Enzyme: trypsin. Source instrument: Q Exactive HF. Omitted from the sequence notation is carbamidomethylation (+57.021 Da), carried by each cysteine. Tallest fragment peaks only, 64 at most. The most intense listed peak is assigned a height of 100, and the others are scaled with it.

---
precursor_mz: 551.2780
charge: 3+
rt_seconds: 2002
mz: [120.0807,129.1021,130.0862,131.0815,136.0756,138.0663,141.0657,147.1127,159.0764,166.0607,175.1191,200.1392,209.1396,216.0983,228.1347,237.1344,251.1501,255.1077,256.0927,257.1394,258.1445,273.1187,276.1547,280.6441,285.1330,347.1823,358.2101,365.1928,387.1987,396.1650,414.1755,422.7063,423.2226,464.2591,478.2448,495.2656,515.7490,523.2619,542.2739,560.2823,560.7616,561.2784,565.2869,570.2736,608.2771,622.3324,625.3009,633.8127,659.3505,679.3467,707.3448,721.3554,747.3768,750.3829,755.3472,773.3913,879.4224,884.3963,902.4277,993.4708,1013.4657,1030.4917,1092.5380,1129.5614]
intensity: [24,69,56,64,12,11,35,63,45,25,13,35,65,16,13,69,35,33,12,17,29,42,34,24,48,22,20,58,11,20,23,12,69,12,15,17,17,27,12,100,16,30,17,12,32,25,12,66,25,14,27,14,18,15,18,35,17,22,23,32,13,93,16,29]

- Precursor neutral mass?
  The expression (m/z − 1.00728) × 3 evaluates to 1650.812 Da.

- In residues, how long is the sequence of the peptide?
  Residue count: 15.

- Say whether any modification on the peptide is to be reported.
  Negative.

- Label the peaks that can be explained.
  120.0807 [immonium F]; 129.1021 [y1-H2O]; 130.0862 [y1-NH3]; 131.0815 [a2]; 141.0657 [b2-H2O]; 147.1127 [y1]; 159.0764 [b2]; 200.1392 [internal NI-CO]; 209.1396 [internal HV-CO]; 216.0983 [internal TN]; 228.1347 [internal NI]; 237.1344 [internal HV]; 251.1501 [internal IH]; 255.1077 [b3-H2O]; 256.0927 [b3-NH3]; 257.1394 [internal HF-CO]; 258.1445 [y2-H2O]; 273.1187 [b3]; 276.1547 [y2]; 280.6441 [y4++]; 285.1330 [internal HF]; 365.1928 [internal NIH]; 387.1987 [y6++]; 396.1650 [internal HFE-H2O]; 414.1755 [internal HFE]; 423.2226 [y3]; 464.2591 [internal NIHV]; 495.2656 [a5]; 515.7490 [y9++]; 523.2619 [b5]; 542.2739 [y4-H2O]; 560.2823 [y4]; 565.2869 [y10++]; 622.3324 [b6]; 625.3009 [y11-NH3++]; 633.8127 [y11++]; 659.3505 [y5]; 679.3467 [b7]; 747.3768 [y13++]; 750.3829 [b8]; 773.3913 [y6]; 879.4224 [b9]; 902.4277 [y7]; 993.4708 [b10]; 1013.4657 [y9-NH3]; 1030.4917 [y9]; 1092.5380 [b11]; 1129.5614 [y10]

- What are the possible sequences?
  {"GTNIHVGAENVHFEK": 0.99}

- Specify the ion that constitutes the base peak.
  The peak at m/z 560.2823 belongs to y4, i.e. the last 4 residues (HFEK), charge 1+.

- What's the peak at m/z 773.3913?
  Ion y6 is the peak at m/z 773.3913: the last 6 residues (NVHFEK), charge 1+.